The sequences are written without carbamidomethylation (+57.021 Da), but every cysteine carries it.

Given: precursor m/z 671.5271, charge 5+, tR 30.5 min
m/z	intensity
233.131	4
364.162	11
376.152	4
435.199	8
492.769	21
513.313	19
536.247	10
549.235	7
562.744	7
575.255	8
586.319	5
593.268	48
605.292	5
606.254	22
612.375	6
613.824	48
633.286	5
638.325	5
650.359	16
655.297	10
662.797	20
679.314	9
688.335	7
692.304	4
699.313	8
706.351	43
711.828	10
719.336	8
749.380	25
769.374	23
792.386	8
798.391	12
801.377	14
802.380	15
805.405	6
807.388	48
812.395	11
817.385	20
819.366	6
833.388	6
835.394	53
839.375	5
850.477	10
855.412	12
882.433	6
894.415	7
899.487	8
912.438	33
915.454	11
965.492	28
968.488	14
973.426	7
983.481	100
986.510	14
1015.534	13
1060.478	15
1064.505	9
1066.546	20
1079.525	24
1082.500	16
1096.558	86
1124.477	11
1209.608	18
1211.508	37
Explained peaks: 364.162 is y3+, 435.199 is y4+, 536.247 is y5+, 575.255 is y6-H2O+, 586.319 is b5+, 593.268 is y6+, 688.335 is y7-H2O+, 706.351 is y7+, 749.380 is b6+, 769.374 is b21+++, 805.405 is b15-NH3++, 807.388 is b22+++, 817.385 is y8-H2O+, 835.394 is y8+, 912.438 is b7+, 983.481 is b8+, 1096.558 is b9+
Top candidate: KSQIEYYALLSGSSVHHYAGNNVELGTACGK [probable, 90%]
Modified residues: only the fixed ones
Chemical formula: C146H225N41O48S
Monoisotopic mass: 3352.6146 Da
Mass error: -4.6 ppm
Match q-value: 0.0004
Residues whose order the peaks leave open: K1-E5, L10-N21, C29-K31

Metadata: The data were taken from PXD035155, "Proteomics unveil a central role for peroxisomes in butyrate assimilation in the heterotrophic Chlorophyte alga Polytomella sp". Sample: Polytomella sp. SAG 198.80. Recorded for this sample: strain: SAG 198.80; material: cells; medium: HAP medium with acetate (1 gC/L); time: exponential growth phase. Proteins were proteolysed with trypsin. MS used: Q Exactive HF.